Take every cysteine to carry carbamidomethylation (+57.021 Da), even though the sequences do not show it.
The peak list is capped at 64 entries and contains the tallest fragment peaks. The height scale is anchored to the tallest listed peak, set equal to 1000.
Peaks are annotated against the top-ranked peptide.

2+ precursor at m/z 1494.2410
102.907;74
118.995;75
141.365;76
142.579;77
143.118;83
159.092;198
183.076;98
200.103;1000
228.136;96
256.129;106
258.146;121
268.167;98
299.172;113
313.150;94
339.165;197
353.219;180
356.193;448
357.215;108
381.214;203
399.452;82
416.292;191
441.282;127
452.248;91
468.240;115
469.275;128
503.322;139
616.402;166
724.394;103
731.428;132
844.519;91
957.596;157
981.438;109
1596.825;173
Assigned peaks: [(416.292, "y4"), (503.322, "y5"), (616.402, "y6"), (731.428, "y7"), (844.519, "y8"), (957.596, "y9"), (1596.825, "y14"), (200.103, "b2"), (299.172, "b3"), (356.193, "b4"), (469.275, "b5"), (183.076, "b2-NH3"), (339.165, "b4-NH3"), (452.248, "b5-NH3"), (724.394, "b8-H2O"), (441.282, "a5"), (228.136, "int(QV)"), (258.146, "int(GIS)"), (357.215, "int(VGIS)"), (159.092, "W immonium")]
Candidate sequences:
1. AQVGISSVWYEGNPCNMHLLDLSGLVK	good, 90%
Mods: only the fixed ones | Molecular formula: C132H207N35O40S2 | Theoretical neutral mass: 2986.4681 Da | Precursor error: -0.2 ppm | Intensity explained: 74% | Bond coverage: 11 of 26 | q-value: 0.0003 | Source protein: dihydroxy-acid dehydratase (NCU04579, Q1K658) | Position in protein: 72-98 | Observed mass: 2986.467 Da | Stretches of unproven order: A1-Q2, S6-N13, P14-H18, G24-K27

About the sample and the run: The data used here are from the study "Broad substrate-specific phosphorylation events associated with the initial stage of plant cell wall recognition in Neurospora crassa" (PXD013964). This sample is of Neurospora crassa origin. Experimental condition: strain: FGSC 2489; genotype: wild type; medium: Vogel's salts, pre-grown on 2% sucrose; treatment: cellobiose; dose: 0.5%; time: 2 minute. enzyme=trypsin. Note that the instrument was Q Exactive.